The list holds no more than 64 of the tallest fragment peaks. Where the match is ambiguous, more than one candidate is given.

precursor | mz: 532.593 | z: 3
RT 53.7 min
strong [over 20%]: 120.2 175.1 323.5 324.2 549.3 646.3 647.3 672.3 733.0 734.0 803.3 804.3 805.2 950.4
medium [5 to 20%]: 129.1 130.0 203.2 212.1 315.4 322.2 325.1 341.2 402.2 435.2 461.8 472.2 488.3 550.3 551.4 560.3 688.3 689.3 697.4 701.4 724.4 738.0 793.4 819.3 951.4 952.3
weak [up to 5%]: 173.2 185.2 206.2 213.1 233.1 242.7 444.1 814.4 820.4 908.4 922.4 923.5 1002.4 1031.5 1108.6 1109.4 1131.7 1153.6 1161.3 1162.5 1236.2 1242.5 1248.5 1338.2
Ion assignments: 120.2 is F immonium, 175.1 is y1+, 185.2 is b2-H2O+, 203.2 is b2+, 322.2 is y2+, 323.5 is y5++, 402.2 is b7++, 435.2 is y3+, 488.3 is b4+, 549.3 is y4+, 550.3 is y4+ M+1, 646.3 is y5+, 647.3 is y5+ M+1, 688.3 is b6+, 697.4 is y11++, 733.0 is y12++, 793.4 is y6+, 803.3 is b7+, 804.3 is b7+ M+1, 908.4 is y7+, 950.4 is b8+, 951.4 is b8+ M+1, 1108.6 is y9+
Suggested sequence: MAERAEDFPNLFR, 99%
Chemical formula: C70H106N20O21S | Bonds covered: 10 of 12 | Protein match: acetyl-CoA carboxylase (LOC108715603, A0A1L8HZX3) | Position in protein: 426-438 | Residues the ladder does not order: E3-R4, A5-E6

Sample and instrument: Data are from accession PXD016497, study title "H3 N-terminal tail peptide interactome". Sample origin: Xenopus laevis. Conditions of this sample: material: egg extract; extract: biotinylated H3.3 N-terminal tail peptide pull-down, streptavidin beads. The peptides result from digestion with trypsin. MS/MS on Orbitrap Fusion, fragmentation by HCD. Low-resolution MS/MS; allow 0.5 m/z on fragment masses.